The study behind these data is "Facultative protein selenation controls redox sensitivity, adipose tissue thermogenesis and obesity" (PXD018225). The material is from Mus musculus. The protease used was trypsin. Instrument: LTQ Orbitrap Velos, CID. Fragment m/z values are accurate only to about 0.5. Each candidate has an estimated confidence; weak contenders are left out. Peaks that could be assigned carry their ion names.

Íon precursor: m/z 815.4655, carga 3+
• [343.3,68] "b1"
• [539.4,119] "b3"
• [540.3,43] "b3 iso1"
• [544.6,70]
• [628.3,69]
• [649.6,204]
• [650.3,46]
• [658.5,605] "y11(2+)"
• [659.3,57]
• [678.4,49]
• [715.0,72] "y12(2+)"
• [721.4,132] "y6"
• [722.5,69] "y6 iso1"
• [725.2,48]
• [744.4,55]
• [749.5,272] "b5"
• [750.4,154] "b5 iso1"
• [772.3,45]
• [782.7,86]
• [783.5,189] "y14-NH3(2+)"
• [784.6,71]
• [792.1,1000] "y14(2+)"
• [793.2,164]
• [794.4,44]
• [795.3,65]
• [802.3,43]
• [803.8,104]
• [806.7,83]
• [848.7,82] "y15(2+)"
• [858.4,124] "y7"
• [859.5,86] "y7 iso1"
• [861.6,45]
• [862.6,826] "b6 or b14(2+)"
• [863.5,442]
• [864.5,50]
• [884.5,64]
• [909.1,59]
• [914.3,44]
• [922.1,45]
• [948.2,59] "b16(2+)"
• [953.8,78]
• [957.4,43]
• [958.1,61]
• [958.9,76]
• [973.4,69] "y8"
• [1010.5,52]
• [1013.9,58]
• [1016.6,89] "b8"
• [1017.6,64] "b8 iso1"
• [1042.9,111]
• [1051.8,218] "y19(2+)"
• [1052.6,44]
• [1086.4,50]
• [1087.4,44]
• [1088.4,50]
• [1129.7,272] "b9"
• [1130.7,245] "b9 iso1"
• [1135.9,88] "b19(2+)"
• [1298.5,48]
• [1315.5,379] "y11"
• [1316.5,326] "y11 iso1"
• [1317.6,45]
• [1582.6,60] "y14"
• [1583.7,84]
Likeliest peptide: [TMT6plex]-IPVPILPGLPMNN[Deamidated]HGNYIVR
Match confidence: favoured
Other contenders: [TMT6plex]-IPVPILPGLPMNNHGN[Deamidated]YIVR - outside chance; [TMT6plex]-IPVPILPGLPMN[Deamidated]NHGNYIVR - outside chance
Measured neutral mass: 2443.375 Da